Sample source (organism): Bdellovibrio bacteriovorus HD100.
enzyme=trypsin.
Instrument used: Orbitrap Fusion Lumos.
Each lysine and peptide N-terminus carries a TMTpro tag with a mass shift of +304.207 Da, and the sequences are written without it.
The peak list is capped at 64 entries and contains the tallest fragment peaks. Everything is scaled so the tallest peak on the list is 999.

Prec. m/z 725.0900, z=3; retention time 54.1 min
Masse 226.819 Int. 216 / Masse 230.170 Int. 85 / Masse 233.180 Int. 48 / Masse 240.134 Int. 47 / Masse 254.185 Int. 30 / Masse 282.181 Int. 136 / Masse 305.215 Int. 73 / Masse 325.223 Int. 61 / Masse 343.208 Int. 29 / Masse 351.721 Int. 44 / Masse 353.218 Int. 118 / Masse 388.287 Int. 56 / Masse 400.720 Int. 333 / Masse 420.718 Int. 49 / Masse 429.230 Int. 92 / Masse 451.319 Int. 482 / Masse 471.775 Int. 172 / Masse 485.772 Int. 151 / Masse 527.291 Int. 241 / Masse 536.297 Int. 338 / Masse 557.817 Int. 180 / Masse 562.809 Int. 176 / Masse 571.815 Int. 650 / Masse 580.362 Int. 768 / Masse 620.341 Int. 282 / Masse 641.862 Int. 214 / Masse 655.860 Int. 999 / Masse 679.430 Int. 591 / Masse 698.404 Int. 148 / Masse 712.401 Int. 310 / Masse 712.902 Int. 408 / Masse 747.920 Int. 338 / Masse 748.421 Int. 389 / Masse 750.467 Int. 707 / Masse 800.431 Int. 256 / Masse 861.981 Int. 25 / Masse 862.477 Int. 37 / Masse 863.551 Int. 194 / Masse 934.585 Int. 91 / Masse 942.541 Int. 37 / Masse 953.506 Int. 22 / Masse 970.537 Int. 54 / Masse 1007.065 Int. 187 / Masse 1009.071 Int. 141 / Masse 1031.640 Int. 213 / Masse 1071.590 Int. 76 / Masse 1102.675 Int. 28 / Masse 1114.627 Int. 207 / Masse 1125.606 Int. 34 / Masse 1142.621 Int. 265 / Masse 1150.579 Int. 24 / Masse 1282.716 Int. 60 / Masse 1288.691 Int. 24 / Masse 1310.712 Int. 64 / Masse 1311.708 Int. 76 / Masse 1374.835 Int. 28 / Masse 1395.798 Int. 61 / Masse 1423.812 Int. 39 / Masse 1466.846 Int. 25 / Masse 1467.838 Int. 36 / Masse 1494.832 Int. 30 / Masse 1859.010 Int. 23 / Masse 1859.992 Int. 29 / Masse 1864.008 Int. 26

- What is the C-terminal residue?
  That is lysine (K).

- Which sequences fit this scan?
  * RSHDGLTAPAIAVEK 0.99

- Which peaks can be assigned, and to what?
  655.860 is b10++, 580.362 is y2, 750.467 is y4, 571.815 is b8++, 679.430 is y3, 451.319 is y1, 712.902 is b11++ iso1, 748.421 is b12++ iso1, 536.297 is b7++, 747.920 is b12++, 400.720 is b4++, 712.401 is b11++, 620.341 is b9++, 1142.621 is b8, 800.431 is b4, 527.291 is b7-H2O++, 1031.640 is y7, 1114.627 is a8, 863.551 is y5, 562.809 is b8-H2O++, 485.772 is b6++, 282.181 is int. PAI, 353.218 is int. APAI, 429.230 is b5++, 934.585 is y6, 1311.708 is b10 iso1, 1071.590 is b7, 305.215 is tag ion, 1310.712 is b10, 1282.716 is a10, 970.537 is b6, 420.718 is b5-NH3++, 240.134 is int. APA, 862.477 is b14++ iso1, 942.541 is a6, 1467.838 is a12 iso1, 1125.606 is b8-NH3, 1494.832 is b12, 343.208 is b3++, 1102.675 is y8, 1466.846 is a12, 861.981 is b14++, 953.506 is b6-NH3

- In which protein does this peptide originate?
  Large ribosomal subunit protein bL32 (rpmF, Q6MLJ4), residues 17 to 31.

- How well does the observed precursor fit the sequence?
  m/z (calc) = 725.0910; error = -1.4 ppm.